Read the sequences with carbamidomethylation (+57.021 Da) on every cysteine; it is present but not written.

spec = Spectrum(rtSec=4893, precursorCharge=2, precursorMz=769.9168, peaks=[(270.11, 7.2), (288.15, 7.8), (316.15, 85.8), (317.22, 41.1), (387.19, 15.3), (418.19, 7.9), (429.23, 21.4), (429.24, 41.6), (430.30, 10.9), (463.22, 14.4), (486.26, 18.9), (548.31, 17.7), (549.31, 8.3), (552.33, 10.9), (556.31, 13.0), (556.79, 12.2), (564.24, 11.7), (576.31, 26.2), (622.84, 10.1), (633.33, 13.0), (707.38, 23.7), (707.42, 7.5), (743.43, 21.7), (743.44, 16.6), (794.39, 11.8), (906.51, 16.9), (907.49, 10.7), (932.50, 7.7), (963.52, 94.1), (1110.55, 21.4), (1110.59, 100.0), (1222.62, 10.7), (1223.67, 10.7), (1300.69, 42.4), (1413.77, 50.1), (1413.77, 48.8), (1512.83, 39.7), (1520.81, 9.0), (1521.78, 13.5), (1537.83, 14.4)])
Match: SDLLFGYNQAILGK (high)
Theoretical neutral mass: 1537.8140 Da
Explained intensity: 50%
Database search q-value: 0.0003
Protein: Internal (Core) protein (A0A6M4B765)
Residues: 740-753
Observed mass: 1537.819 Da
Assigned peaks: 316.15 -> b3 | 317.22 -> y3 | 429.24 -> b4 | 430.30 -> y4 | 548.31 -> a5 | 576.31 -> b5 | 633.33 -> b6 | 743.44 -> y7 | 906.51 -> y8 | 963.52 -> y9 | 1110.59 -> y10 | 1222.62 -> b11 | 1223.67 -> y11

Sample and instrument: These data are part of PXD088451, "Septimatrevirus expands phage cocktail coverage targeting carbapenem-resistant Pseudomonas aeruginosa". The digest was prepared with trypsin. Spectrometer: timsTOF HT.